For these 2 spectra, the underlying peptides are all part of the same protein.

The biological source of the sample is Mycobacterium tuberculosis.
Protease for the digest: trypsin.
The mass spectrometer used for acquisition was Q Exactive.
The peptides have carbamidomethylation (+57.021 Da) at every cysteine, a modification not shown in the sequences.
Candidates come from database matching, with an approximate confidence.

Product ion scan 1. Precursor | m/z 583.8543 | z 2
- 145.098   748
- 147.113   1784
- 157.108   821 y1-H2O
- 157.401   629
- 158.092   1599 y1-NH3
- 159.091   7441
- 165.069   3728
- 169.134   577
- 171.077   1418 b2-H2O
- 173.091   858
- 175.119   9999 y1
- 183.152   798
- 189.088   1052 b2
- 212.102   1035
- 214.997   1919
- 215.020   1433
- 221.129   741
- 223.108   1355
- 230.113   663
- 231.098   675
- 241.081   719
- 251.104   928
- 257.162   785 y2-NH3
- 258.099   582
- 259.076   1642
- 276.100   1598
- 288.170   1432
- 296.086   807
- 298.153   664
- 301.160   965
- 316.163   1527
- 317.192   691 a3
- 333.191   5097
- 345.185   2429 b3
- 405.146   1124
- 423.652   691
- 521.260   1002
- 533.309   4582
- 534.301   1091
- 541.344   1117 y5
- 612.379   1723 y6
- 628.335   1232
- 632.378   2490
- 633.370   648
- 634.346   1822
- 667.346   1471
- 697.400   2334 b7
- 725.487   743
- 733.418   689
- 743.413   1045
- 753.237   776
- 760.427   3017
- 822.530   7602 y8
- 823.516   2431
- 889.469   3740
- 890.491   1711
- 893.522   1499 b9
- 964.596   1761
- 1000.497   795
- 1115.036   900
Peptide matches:
#1 TSRPLAAPVVR [firm, 99%]

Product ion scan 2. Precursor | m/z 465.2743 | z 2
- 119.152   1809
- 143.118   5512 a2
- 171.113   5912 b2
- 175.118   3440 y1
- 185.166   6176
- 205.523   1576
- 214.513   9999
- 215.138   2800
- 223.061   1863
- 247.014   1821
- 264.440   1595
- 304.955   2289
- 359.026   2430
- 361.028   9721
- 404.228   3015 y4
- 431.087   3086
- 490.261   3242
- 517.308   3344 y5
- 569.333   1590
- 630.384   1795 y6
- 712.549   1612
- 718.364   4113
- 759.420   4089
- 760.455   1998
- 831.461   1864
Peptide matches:
#1 VAELITGAR [firm, 99%]

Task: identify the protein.
Dihydrolipoyllysine-residue acyltransferase component of branched-chain alpha-ketoacid dehydrogenase complex (bkdC, O06159).

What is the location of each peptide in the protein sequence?
TSRPLAAPVVR (115-125), VAELITGAR (287-295).

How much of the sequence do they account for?
20 of 393 residues covered (5%).